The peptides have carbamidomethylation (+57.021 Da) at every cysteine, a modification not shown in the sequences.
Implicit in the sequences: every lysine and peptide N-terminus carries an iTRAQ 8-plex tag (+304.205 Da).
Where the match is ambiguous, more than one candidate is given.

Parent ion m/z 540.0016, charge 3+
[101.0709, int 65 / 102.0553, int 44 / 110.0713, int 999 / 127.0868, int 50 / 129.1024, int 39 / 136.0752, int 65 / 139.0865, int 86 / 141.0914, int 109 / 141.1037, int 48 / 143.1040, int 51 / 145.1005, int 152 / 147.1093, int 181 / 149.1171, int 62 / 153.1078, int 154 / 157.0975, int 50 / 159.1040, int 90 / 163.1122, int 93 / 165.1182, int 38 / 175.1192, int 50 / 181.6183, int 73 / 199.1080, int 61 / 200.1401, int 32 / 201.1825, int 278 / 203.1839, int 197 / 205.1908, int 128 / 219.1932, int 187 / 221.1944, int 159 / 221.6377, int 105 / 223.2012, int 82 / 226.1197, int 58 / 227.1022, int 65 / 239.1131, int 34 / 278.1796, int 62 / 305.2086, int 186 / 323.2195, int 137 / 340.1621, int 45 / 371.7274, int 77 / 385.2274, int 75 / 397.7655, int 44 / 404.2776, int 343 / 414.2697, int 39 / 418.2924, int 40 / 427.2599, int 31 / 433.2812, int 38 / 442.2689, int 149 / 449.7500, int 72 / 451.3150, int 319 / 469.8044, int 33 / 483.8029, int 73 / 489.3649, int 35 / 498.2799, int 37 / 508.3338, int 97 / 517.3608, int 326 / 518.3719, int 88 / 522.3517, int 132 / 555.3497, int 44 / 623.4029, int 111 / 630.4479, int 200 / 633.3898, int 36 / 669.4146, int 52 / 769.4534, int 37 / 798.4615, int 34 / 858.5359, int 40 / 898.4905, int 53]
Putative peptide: VLIPMHTAK - 0.99
Modifications: only the fixed ones | Chemical formula: C60[13C]14H128N18[15N]2O17S | Cleavages seen: 7 of 8 | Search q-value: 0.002 | Measured neutral mass: 1616.983 Da
What each peak is: imm(H) 110.07; cleaved tag 305.21; y4-H2O^2+ 371.73; b1 404.28; y1 451.32; a2 489.36; b2 517.36; y2 522.35; y3 623.40; b3 630.45; b5 858.54

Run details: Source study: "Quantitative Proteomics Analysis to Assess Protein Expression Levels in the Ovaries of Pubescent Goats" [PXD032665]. The sample material stems from Capra hircus. Digestion of the proteins employed trypsin. Data were collected on Q Exactive HF.